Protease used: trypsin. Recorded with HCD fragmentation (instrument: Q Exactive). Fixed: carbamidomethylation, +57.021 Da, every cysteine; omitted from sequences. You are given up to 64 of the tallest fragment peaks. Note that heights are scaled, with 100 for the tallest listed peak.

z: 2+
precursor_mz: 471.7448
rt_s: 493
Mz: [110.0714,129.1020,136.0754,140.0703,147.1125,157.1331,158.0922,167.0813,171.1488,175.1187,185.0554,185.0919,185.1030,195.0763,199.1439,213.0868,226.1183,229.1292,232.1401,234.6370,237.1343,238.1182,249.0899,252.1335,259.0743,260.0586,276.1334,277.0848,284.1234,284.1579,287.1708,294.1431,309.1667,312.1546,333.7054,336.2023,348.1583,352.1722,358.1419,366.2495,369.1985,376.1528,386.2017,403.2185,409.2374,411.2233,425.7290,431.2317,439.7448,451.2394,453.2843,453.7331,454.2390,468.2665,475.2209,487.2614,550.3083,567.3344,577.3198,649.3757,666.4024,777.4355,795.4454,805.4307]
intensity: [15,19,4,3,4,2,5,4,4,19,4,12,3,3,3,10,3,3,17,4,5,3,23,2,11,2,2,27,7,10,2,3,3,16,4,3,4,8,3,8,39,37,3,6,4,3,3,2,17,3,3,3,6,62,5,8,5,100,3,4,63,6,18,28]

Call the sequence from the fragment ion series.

Charge 2+ and m/z 471.7448 put the neutral mass of the precursor at 941.475 Da.

We read the y series from the C-terminus, starting from water plus a proton (19.018):
y1 175.1187: +156.1009 = R
y2 232.1401: +57.0214 = G
y3 369.1985: +137.0584 = H
y4 468.2665: +99.0680 = V
y5 567.3344: +99.0679 = V
y6 666.4024: +99.0680 = V
y7 795.4454: +129.0430 = E
Difference between MH+ and the last y ion: 147.04 = M(+15.99)

b-ion ladder, read starting at the N-terminus, from a single proton (1.007):
b2 277.0848: +276.0775 = a gap that fits E + M(+15.99) (order open)
b3 376.1528: +99.0680 = V
b4 475.2209: +99.0681 = V

Spectrum assigned to M(ox)EVVVHGR (calc. 941.475 Da).

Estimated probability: 0.99
Marked peaks: imm. H 110.0714, y1-NH3+ 158.0922, int(VV-CO) 171.1488, y1+ 175.1187, int(VV) 199.1439, b2-CH4SO+ 213.0868, y2+ 232.1401, y4++ 234.6370, int(VH) 237.1343, a2+ 249.0899, b2-H2O+ 259.0743, b2+ 277.0848, b3-CH4SO+ 312.1546, y6++ 333.7054, int(VVH) 336.2023, a3+ 348.1583, y3-NH3+ 352.1722, b3-H2O+ 358.1419, y3+ 369.1985, b3+ 376.1528, b4-CH4SO+ 411.2233, precursor-CH4SO++ 439.7448, y4-NH3+ 451.2394, y4+ 468.2665, b4+ 475.2209, y5-NH3+ 550.3083, y5+ 567.3344, y6-NH3+ 649.3757, y6+ 666.4024, y7-H2O+ 777.4355, y7+ 795.4454